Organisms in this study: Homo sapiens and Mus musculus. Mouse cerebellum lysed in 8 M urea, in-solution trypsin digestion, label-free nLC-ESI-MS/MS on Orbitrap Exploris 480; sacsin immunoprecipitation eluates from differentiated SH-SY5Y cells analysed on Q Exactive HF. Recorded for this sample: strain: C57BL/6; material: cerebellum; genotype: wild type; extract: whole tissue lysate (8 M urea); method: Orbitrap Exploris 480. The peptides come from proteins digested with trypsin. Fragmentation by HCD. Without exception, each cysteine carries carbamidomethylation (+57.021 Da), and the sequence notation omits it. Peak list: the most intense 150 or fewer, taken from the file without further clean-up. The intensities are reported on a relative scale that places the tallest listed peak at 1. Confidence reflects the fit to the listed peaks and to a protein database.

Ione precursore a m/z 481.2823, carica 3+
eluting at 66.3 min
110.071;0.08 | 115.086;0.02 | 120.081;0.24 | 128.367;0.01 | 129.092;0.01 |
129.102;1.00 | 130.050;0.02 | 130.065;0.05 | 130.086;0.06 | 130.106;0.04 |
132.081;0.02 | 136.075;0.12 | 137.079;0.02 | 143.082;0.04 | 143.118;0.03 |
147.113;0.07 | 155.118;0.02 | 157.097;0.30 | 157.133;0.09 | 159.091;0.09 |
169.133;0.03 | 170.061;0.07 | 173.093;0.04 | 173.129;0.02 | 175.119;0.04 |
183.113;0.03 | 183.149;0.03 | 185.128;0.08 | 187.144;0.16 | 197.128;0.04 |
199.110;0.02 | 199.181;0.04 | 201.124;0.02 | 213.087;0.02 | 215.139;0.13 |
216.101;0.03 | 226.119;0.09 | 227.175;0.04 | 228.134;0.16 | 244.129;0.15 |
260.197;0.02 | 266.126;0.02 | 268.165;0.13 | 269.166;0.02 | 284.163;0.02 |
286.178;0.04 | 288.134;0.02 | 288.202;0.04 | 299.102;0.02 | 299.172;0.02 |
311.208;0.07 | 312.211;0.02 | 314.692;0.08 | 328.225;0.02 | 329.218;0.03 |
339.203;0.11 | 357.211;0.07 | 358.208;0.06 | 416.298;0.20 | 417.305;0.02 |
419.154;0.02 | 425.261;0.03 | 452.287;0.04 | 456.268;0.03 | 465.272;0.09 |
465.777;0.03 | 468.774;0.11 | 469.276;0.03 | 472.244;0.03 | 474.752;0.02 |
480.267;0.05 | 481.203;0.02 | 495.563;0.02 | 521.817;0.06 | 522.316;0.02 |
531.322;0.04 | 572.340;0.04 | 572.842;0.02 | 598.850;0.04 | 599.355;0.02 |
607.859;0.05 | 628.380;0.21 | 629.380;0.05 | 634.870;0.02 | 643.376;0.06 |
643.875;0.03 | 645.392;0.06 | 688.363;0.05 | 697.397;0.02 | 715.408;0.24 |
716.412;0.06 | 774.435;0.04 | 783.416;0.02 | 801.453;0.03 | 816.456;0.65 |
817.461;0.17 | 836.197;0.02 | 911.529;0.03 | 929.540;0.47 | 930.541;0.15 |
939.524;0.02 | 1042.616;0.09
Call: [+43.0058]-IAATILTSPDLRK (85%)
Chemical formula: C63H112N18O20
Error: -3.4 ppm
Matched intensity: 72%
Source protein: Aspartate aminotransferase, mitochondrial (Got2, P05202)
Location: 326-338
Measured neutral mass: 1440.825 Da
What each peak is: 147.113 y1; 416.298 y3; 531.322 y4; 628.380 y5; 314.692 y5^2+; 715.408 y6; 358.208 y6^2+; 816.456 y7; 929.540 y8; 465.272 y8^2+; 1042.616 y9; 521.817 y9^2+; 572.340 y10^2+; 607.859 y11^2+; 643.376 y12^2+; 157.097 b1; 228.134 b2; 299.172 b3; 130.086 y1-NH3; 697.397 y6-H2O; 456.268 y8-H2O^2+; 598.850 y11-H2O^2+; 129.102 a1; 115.086 int(AA-CO); 143.082 int(AA); 173.093 int(AT); 187.144 int(TI-CO); 197.128 int(TI-H2O); 199.181 int(IL-CO); 213.087 int(PD); 215.139 int(TI); 226.119 int(AAT-H2O); 227.175 int(IL); 244.129 int(AAT); 268.165 int(ATI-H2O); 286.178 int(ATI); 328.225 int(TIL); 357.211 int(AATI); 269.166 int(ATI-H2O) iso1; 417.305 y3 iso1; 465.777 y8^2+ iso1; 522.316 y9^2+ iso1; 572.842 y10^2+ iso1; 599.355 y11-H2O^2+ iso1; 629.380 y5 iso1; 643.875 y12^2+ iso1; 716.412 y6 iso1; 817.461 y7 iso1; 930.541 y8 iso1